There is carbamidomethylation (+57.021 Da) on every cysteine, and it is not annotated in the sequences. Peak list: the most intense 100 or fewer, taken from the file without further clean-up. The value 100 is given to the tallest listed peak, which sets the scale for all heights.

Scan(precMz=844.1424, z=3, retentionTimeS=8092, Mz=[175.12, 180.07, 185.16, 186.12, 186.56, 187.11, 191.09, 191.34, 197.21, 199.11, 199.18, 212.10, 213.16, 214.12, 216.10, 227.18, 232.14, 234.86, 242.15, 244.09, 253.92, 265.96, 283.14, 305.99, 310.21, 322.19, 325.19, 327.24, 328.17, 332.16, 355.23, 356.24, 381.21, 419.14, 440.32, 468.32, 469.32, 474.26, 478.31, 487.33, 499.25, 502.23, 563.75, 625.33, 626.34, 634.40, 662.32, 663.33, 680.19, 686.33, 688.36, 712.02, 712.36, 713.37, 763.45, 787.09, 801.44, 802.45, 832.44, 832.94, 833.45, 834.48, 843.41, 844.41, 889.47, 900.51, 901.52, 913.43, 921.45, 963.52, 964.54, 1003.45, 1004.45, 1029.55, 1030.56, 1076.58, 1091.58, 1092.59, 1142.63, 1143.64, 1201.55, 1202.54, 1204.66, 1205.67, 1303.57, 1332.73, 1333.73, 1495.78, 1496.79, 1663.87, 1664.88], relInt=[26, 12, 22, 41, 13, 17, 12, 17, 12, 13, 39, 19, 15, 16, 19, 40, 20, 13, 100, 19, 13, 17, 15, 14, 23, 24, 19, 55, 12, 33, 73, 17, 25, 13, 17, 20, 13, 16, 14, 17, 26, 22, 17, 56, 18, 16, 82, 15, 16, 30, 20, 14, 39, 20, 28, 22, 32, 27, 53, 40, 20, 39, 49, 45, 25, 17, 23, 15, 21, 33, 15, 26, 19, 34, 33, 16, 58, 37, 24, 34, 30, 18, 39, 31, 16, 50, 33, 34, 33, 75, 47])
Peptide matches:
#1 AGIILVSVNPAYQLQEAEFALRK: 99%
Theoretical neutral mass: 2529.3955 Da
Mass error: +3.9 ppm
Residues the ladder does not order: A1-I3, V6-V8, P10-A11, A20-K23
Fragment matches: y4 = 487.33, y5 = 634.40, y6 = 763.45, y7 = 834.48, y8 = 963.52, y9 = 1091.58, y10 = 1204.66, y11 = 1332.73, y12 = 1495.78, y14 = 1663.87, y14 2+ = 832.44, y15 2+ = 889.47, b3 = 242.15, b4 = 355.23, b5 = 468.32, y4-H2O = 469.32, a4 = 327.24, a5 = 440.32, internal NPA = 283.14, internal PAY = 332.16, internal QLQE = 499.25, b4 13C = 356.24, y14 2+ 13C = 832.94, y14 2+ 13C2 = 833.45, y8 13C = 964.54, y9 13C = 1092.59, y10 13C = 1205.67, y11 13C = 1333.73, y12 13C = 1496.79, y14 13C = 1664.88

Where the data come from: Taxon: Dicentrarchus labrax. Conditions of this sample: material: liver; time: 85 days of feeding. The peptides come from proteins digested with trypsin. Acquisition was done on Q Exactive.